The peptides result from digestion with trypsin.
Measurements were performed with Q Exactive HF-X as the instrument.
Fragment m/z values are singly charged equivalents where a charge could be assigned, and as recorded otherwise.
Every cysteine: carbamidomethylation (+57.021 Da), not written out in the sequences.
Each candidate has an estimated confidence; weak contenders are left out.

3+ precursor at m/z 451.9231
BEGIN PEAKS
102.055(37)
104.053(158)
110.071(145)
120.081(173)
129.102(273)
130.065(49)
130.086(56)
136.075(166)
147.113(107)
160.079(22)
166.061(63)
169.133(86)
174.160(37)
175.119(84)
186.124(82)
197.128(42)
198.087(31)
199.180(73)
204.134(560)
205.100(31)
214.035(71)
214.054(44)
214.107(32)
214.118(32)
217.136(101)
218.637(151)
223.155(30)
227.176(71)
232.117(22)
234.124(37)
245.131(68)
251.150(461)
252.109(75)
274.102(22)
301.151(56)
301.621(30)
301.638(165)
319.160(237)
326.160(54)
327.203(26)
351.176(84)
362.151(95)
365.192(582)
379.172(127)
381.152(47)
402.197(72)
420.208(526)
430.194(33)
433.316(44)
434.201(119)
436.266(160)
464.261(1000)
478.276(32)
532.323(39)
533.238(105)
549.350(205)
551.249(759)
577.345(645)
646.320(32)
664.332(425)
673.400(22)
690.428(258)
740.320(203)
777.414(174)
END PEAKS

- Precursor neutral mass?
  1352.747 Da, where the mass equals 3 times (m/z − 1.00728).

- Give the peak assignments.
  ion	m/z
b4	464.261
y5	551.249
b5	577.345
b3	365.192
y2	204.134
y4	420.208
b2	251.150
y6	664.332
y1-H2O	129.102
b6	690.428
y3	319.160
a5	549.350
y7	777.414
a4	436.266
immonium M	104.053
immonium H	110.071
y1	147.113
y5-H2O	533.238
int. LM-CO	217.136
int. HNV	351.176
y2-H2O	186.124
int. HN	252.109
int. IL-CO	199.180
y4-H2O	402.197
int. IL	227.176
int. LM	245.131
y3-H2O	301.151
y1-NH3	130.086
int. NV	214.118
y6-H2O	646.320
a2	223.155
int. NVI	327.203
int. TDG	274.102
b6-NH3	673.400

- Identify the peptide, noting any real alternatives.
  IHNVILLMTDGK 99%

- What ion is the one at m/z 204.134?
  m/z 204.134, ion y2, the last 2 residues (GK), charge 1+.

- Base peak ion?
  The peak at m/z 464.261 is b4: the first 4 residues (IHNV), charge 1+.

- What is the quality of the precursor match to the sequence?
  The theoretical value, m/z 451.9235, yields a relative error of -0.8 ppm.

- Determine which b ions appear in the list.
  b2, b3, b4, b5 and b6.